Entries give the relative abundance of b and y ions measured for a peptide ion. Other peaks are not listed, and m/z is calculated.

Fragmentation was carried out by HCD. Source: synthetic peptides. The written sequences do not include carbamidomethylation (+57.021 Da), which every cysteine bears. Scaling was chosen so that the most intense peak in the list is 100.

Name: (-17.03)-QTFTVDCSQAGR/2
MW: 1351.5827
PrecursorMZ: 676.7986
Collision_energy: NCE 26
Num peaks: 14
175.119 7 y_1
232.140 7 y_2
303.178 8 y_3
360.155 4 b_3
431.236 4 y_4
446.701 3 y_8^2
461.203 23 b_4
497.225 4 y_9^2
518.268 10 y_5
560.271 6 b_5
678.299 15 y_6
793.326 100 y_7
892.394 23 y_8
993.442 8 y_9

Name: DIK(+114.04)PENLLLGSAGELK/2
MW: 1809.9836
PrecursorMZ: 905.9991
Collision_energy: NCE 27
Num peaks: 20
147.113 1 y_1
229.118 2 b_2
260.197 2 y_2
446.261 2 y_4
471.256 59 b_3
517.298 2 y_5
604.330 2 y_6
661.352 11 y_7
670.875 4 y_13^2
774.436 8 y_8
791.944 44 y_14^2
848.486 2 y_15^2
887.520 8 y_9
924.479 2 b_7
1000.604 3 y_10
1037.563 2 b_8
1114.647 4 y_11
1150.647 2 b_9
1243.689 3 y_12
1340.742 100 y_13

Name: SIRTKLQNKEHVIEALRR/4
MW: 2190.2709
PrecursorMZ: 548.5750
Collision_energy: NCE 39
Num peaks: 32
175.119 100 y_1
201.123 7 b_2
258.174 21 y_4^2
331.220 2 y_2
331.870 5 y_8^3
350.229 10 b_6^2
357.224 8 b_3
379.238 10 y_6^2
400.235 5 b_10^3
414.259 5 b_7^2
428.772 16 y_7^2
445.921 4 b_11^3
458.272 6 b_4
471.280 3 b_8^2
497.301 49 y_8^2
515.341 8 y_4
535.327 4 b_9^2
561.823 36 y_9^2
586.367 27 b_5
599.849 5 b_10^2
625.870 22 y_10^2
644.384 12 y_5
668.378 10 b_11^2
682.891 21 y_11^2
699.451 10 b_6
717.912 4 b_12^2
746.921 4 y_12^2
757.468 10 y_6
827.510 6 b_7
856.536 5 y_7
941.553 4 b_8
1069.648 3 b_9

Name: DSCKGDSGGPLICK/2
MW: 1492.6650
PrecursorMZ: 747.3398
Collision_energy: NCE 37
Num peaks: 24
147.113 14 y_1
203.066 4 b_2
307.143 100 y_2
363.097 6 b_3
420.228 22 y_3
432.661 3 b_9^2
481.188 5 b_10^2
491.192 1 b_4
533.312 2 y_4
548.213 7 b_5
630.364 11 y_5
646.310 2 y_12^2
663.240 9 b_6
687.386 6 y_6
689.826 1 y_13^2
744.407 6 y_7
750.272 2 b_7
831.439 12 y_8
864.315 21 b_9
946.466 5 y_9
1003.488 26 y_10
1074.452 9 b_11
1131.583 6 y_11
1187.536 2 b_12

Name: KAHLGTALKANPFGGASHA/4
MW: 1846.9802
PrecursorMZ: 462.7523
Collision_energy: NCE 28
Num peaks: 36
200.139 2 b_2
221.606 2 y_5^2
225.645 2 b_4^2
227.114 17 y_2
250.117 2 y_6^2
254.156 4 b_5^2
304.679 4 b_6^2
314.146 9 y_3
337.198 10 b_3
340.198 6 b_7^2
369.221 4 b_11^3
372.177 14 y_8^2
385.183 5 y_4
396.740 4 b_8^2
401.572 24 b_12^3
442.204 12 y_5
450.282 3 b_4
460.787 2 b_9^2
496.306 7 b_10^2
499.226 100 y_6
507.304 2 b_5
528.765 2 y_11^2
550.290 2 y_17^3
553.327 42 b_11^2
573.969 2 y_18^3
585.307 3 y_12^2
601.854 7 b_12^2
608.352 2 b_6
620.825 5 y_13^2
646.294 9 y_7
671.349 2 y_14^2
679.389 3 b_7
699.860 2 y_15^2
732.410 1 b_15^2
743.347 5 y_8
792.473 3 b_8

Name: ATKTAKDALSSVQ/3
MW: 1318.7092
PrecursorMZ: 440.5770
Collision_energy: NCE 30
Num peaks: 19
147.076 100 y_1
173.092 8 b_2
246.145 3 y_2
301.187 3 b_3
358.701 1 b_7^2
394.219 2 b_8^2
402.235 3 b_4
420.209 2 y_4
450.761 4 b_9^2
473.272 5 b_5
494.277 3 b_10^2
537.793 5 b_11^2
587.327 2 b_12^2
601.367 2 b_6
716.394 3 b_7
787.431 4 b_8
900.515 3 b_9
987.547 2 b_10
1074.579 4 b_11

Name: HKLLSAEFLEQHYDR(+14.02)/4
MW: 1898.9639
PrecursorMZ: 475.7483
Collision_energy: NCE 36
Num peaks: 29
127.087 2 b_3^3
189.135 79 y_1
246.668 2 b_4^2
266.161 28 b_2
290.184 3 b_5^2
302.646 40 y_4^2
304.162 29 y_2
325.703 4 b_6^2
366.675 7 y_5^2
379.245 26 b_3
390.217 7 b_10^3
431.196 17 y_6^2
463.758 3 b_8^2
467.225 100 y_3
487.738 50 y_7^2
492.329 10 b_4
520.300 2 b_9^2
561.272 36 y_8^2
579.361 6 b_5
604.284 93 y_4
625.794 8 y_9^2
650.398 10 b_6
661.312 3 y_10^2
732.342 54 y_5
779.441 9 b_7
861.385 77 y_6
926.509 6 b_8
974.469 27 y_7
1121.537 8 y_8

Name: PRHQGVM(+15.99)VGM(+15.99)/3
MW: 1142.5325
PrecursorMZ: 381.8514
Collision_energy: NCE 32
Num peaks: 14
166.053 58 y_1
196.114 5 b_3^2
223.075 17 y_2
254.161 27 b_2
260.143 8 b_4^2
288.654 54 b_5^2
338.188 100 b_6^2
391.220 26 b_3
411.706 85 b_7^2
461.240 2 b_8^2
519.279 8 b_4
576.300 29 b_5
675.369 30 b_6
822.404 6 b_7

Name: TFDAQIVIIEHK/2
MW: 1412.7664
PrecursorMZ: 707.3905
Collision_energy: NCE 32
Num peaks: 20
147.113 19 y_1
249.123 63 b_2
284.172 75 y_2
364.150 100 b_3
413.214 39 y_3
435.187 29 b_4
525.819 3 y_9^2
526.298 52 y_4
563.246 22 b_5
583.332 3 y_10^2
639.382 52 y_5
656.867 3 y_11^2
676.330 13 b_6
738.451 86 y_6
775.398 5 b_7
851.535 57 y_7
888.483 2 b_8
979.594 24 y_8
1050.631 29 y_9
1165.658 50 y_10

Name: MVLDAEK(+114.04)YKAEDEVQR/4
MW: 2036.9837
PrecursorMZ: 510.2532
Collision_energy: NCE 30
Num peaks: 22
175.119 12 y_1
201.627 4 y_3^2
231.116 27 b_2
303.178 30 y_2
402.246 21 y_3
459.227 7 b_4
487.749 9 y_8^2
527.262 11 y_12^3
530.264 4 b_5
531.289 20 y_4
569.280 20 y_9^2
603.299 31 y_14^3
636.322 13 y_15^3
646.315 20 y_5
659.307 14 b_6
690.349 31 y_10^2
754.871 20 y_11^2
775.358 8 y_6
790.389 55 y_12^2
846.395 19 y_7
847.903 100 y_13^2
904.445 16 y_14^2

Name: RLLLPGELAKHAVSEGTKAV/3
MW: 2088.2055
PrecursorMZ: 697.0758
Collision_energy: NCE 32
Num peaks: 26
118.086 5 y_1
189.123 15 y_2
317.218 15 y_3
383.277 5 b_3
390.242 2 b_7^2
475.287 8 y_5
496.361 25 b_4
499.767 15 y_10^2
563.814 5 y_11^2
614.880 8 b_11^2
650.398 52 b_12^2
699.933 40 b_13^2
743.449 12 b_14^2
779.477 40 b_7
790.430 12 y_8
807.970 25 b_15^2
836.481 32 b_16^2
861.468 15 y_9
887.005 100 b_17^2
892.561 15 b_8
951.052 12 b_18^2
963.599 32 b_9
998.527 25 y_10
1091.693 42 b_10
1126.621 2 y_11
1197.659 5 y_12

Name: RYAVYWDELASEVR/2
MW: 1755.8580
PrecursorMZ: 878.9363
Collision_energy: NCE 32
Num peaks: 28
175.119 49 y_1
274.187 100 y_2
320.172 5 b_2
391.209 3 b_3
403.230 5 y_3
477.727 2 b_7^2
490.277 15 b_4
542.248 7 b_8^2
561.299 6 y_5
598.790 6 b_9^2
634.309 4 b_10^2
653.341 11 b_5
674.383 22 y_6
677.825 2 b_11^2
803.426 84 y_7
839.420 9 b_6
918.453 13 y_8
954.447 77 b_7
1083.489 32 b_8
1104.532 16 y_9
1196.573 9 b_9
1267.595 31 y_10
1354.643 6 b_11
1366.664 8 y_11
1437.701 13 y_12
1483.685 48 b_12
1582.754 10 b_13
1600.764 19 y_13